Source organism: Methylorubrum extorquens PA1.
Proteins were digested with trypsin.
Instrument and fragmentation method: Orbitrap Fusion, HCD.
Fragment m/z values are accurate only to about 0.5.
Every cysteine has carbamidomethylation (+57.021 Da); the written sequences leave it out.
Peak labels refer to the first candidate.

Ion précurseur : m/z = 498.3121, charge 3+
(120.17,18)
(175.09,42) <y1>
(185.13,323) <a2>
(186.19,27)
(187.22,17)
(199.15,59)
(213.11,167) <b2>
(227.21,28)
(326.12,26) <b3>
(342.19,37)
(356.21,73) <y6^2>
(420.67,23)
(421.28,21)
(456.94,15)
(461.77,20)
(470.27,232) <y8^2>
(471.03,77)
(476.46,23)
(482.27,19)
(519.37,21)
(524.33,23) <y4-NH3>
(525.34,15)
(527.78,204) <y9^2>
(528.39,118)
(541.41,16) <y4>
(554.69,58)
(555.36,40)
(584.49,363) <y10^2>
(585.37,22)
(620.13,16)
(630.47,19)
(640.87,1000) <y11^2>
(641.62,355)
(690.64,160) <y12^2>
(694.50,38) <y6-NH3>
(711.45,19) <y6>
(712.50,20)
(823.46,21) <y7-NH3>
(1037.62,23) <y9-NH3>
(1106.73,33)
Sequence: LVLLDVEGLPIRR
ID confidence: near certain
Calculated mass: 1491.9137 Da | Precursor error: +0.5 ppm | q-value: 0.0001 | Stretches of unproven order: V6-E7, G8-L9, P10-R12